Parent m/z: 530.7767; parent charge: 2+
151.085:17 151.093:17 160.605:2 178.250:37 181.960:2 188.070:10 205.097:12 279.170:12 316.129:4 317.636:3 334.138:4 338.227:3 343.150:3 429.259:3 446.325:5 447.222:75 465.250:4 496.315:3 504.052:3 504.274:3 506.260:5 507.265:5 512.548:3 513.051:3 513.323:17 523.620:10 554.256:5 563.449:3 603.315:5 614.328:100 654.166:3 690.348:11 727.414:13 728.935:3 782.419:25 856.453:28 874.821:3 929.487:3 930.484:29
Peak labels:
* 205.097 = y1
* 316.129 = y2-H2O
* 334.138 = y2
* 447.222 = y3
* 603.315 = y5
* 614.328 = b6
* 690.348 = y6
* 727.414 = b7
* 856.453 = b8
Candidate: LAWSGVLEW (0.99)
Modifications: none
Mass error: -0.1 ppm
Backbone bonds with an ion: 5 of 8
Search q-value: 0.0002
Stretches of unproven order: L1-W3, G5-V6

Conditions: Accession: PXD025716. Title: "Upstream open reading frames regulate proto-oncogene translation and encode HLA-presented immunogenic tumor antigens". The specimen is from Homo sapiens. The sample: material: CD34-enriched hematopoietic progenitor cells from mobilized blood; clinical group: benign (no hematological malignancy); extract: HLA class I peptides (W6/32 immunoaffinity); method: nano-LC-MS/MS, Orbitrap Fusion Lumos, CID, positive. No digest: the peptides were measured without adding a protease. Ions fragmented via CID.